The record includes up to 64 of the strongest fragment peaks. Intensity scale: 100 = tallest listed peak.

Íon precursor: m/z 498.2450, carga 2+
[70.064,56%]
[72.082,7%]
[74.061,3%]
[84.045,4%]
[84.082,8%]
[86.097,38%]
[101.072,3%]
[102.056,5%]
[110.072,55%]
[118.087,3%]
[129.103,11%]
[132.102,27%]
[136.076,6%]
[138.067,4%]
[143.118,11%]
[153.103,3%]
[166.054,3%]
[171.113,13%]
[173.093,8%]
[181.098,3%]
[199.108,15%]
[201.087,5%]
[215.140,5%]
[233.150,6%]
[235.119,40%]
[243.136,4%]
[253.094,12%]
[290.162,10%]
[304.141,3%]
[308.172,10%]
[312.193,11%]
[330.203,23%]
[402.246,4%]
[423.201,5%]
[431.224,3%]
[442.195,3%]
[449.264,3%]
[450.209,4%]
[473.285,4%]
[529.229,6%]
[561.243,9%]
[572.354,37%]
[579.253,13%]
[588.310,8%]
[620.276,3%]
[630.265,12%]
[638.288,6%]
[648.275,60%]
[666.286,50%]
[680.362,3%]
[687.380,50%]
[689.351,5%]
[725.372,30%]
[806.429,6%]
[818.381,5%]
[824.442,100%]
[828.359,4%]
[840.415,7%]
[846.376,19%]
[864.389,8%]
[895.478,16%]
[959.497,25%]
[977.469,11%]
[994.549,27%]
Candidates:
1. HPSQESPTL (0.99)
Modified residues: none; Formula: C42H66N12O16; Precursor mass error: +3.5 ppm; Intensity explained: 50%; Bond coverage: 6 of 8; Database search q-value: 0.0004; Neutral mass: 994.475 Da
Peak annotations: 70.064: imm(P), 74.061: imm(T), 84.045: imm(E-H2O), 86.097: imm(L/I), 101.072: imm(Q), 102.056: imm(E), 110.072: imm(H), 132.102: y1, 181.098: int PT-H2O, 199.108: int PT, 215.140: y2-H2O, 233.150: y2, 235.119: b2, 304.141: b3-H2O, 312.193: y3-H2O, 330.203: y3, 442.195: int PSQE, 450.209: b4, 529.229: int PSQES, 561.243: b5-H2O, 579.253: b5, 638.288: a6, 648.275: b6-H2O, 666.286: b6, 840.415: y8-H2O, 846.376: b8-H2O, 864.389: b8
Likely interfering peptide: GLHDGIQRV (2+), giving 118.087: y1, 171.113: b2, 308.172: b3, 402.246: y3, 423.201: b4, 572.354: y5, 687.380: y6, 824.442: y7

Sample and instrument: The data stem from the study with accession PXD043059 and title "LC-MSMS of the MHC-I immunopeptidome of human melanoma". The specimen is from Homo sapiens. The sample: extract: MHC class I immunoprecipitated peptides. These peptides were analyzed without prior protease digestion. Analysis was carried out on orbitrap.